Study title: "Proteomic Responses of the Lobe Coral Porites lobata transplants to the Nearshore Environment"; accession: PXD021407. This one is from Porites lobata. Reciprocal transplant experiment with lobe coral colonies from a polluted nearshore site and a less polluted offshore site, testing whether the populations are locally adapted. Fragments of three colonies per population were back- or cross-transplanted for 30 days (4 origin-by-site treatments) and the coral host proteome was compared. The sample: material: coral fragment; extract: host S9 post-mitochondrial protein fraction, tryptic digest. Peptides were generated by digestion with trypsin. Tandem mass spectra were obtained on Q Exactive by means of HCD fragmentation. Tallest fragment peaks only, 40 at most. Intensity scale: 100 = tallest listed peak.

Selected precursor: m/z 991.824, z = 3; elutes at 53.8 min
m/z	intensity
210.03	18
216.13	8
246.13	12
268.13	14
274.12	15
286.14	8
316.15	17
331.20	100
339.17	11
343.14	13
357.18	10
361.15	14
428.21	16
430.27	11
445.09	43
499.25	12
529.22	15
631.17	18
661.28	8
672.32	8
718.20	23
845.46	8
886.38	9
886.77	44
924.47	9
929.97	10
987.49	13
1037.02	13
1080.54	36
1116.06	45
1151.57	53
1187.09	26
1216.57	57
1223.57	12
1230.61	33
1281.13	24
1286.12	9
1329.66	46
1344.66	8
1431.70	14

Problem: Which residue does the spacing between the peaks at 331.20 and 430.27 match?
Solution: Gap 99.07: valine (V), residue mass 99.07.

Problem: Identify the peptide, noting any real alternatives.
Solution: SDLPTSAAASVDVTNLSKPSEEESQVPSK
Certainty: 99%

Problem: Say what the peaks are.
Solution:
331.20,y(3)
430.27,y(4)
1216.57,y(11)
1344.66,y(12)
1431.70,y(13)
929.97,y(17)++
987.49,y(18)++
1037.02,y(19)++
1080.54,y(20)++
1116.06,y(21)++
1151.57,y(22)++
1187.09,y(23)++
1230.61,y(24)++
1281.13,y(25)++
1329.66,y(26)++
886.77,y(26)+++
924.47,y(27)+++
316.15,b(3)
672.32,b(7)
216.13,y(2)-H2O
268.13,internal PTS-H2O
286.14,internal PTS
357.18,internal PTSA
428.21,internal PTSAA
499.25,internal PTSAAA